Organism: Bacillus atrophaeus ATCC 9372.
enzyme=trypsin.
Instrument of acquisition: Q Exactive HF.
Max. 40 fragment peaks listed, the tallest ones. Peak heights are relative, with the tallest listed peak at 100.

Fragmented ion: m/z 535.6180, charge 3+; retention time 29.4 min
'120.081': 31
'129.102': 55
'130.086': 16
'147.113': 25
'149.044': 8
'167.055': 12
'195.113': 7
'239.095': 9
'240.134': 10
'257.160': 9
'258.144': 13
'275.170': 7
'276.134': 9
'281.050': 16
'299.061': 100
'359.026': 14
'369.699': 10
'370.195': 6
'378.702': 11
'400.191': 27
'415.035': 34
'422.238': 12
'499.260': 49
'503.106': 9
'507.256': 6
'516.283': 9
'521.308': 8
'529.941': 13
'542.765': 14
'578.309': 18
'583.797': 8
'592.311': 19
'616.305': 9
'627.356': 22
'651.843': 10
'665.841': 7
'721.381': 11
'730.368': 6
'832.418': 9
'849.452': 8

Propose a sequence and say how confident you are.
RNEVKEQEAVFQK
ID confidence: almost certain, 99%

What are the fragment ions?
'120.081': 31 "imm F"
'129.102': 55 "y(1)-H2O"
'130.086': 16 "y(1)-NH3"
'147.113': 25 "y(1)"
'149.044': 8 "?"
'167.055': 12 "?"
'195.113': 7 "?"
'239.095': 9 "?"
'240.134': 10 "?"
'257.160': 9 "y(2)-H2O"
'258.144': 13 "y(2)-NH3"
'275.170': 7 "y(2)"
'276.134': 9 "int FQ"
'281.050': 16 "?"
'299.061': 100 "?"
'359.026': 14 "?"
'369.699': 10 "b(6)-H2O^2"
'370.195': 6 "b(6)-NH3^2"
'378.702': 11 "b(6)^2"
'400.191': 27 "b(3)"
'415.035': 34 "?"
'422.238': 12 "y(3)"
'499.260': 49 "b(4)"
'503.106': 9 "?"
'507.256': 6 "b(8)^2"
'516.283': 9 "?"
'521.308': 8 "y(4)"
'529.941': 13 "p-NH3^3"
'542.765': 14 "b(9)^2"
'578.309': 18 "?"
'583.797': 8 "b(10)-NH3^2"
'592.311': 19 "b(10)^2"
'616.305': 9 "?"
'627.356': 22 "b(5)"
'651.843': 10 "?"
'665.841': 7 "b(11)^2"
'721.381': 11 "y(6)"
'730.368': 6 "?"
'832.418': 9 "y(7)-NH3"
'849.452': 8 "y(7)"

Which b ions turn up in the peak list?
b3, b4, b5, b6, b8, b9, b10 and b11.

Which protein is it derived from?
Processing protease (BATR1942_06235, A0ABM5LWW2), residues 235 to 247.

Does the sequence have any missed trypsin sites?
Total missed: 2 (after R1 and K5).

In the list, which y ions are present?
y1, y2, y3, y4, y6 and y7.